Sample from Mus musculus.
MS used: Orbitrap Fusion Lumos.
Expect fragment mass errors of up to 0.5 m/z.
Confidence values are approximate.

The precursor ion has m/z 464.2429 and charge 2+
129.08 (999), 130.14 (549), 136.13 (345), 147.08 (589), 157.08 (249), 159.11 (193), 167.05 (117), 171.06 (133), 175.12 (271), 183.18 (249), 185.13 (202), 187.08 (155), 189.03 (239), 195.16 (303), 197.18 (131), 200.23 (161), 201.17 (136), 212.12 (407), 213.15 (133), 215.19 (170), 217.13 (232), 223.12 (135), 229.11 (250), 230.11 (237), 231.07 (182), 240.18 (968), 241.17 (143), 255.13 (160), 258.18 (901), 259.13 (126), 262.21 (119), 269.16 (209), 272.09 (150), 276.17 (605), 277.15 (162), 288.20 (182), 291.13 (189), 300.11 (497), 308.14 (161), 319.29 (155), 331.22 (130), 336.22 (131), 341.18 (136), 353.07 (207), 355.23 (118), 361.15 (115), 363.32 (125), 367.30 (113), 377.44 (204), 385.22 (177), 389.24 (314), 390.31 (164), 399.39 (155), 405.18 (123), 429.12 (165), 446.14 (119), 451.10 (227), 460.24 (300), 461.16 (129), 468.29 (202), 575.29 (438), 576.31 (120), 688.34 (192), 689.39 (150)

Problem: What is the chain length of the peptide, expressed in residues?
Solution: A total of 8 residues.

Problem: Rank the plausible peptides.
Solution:
- (-h2o)-EQLDALEK	99%

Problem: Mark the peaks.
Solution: 129.08 = y(1)-H2O, 147.08 = y(1), 212.12 = a(2), 223.12 = b(2)-NH3, 240.18 = b(2), 276.17 = y(2), 288.20 = y(5)²⁺, 389.24 = y(3), 460.24 = y(4), 468.29 = b(4), 575.29 = y(5), 576.31 = y(5) iso1, 688.34 = y(6)

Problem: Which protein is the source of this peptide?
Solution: Intersectin-2 (Itsn2, Q9Z0R6), residues 598 to 605.

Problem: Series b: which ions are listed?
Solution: b2 and b4.

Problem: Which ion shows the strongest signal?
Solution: m/z 129.08 is assigned as y(1)-H2O, that is, the last residue (K), charge 1+ after loss of water.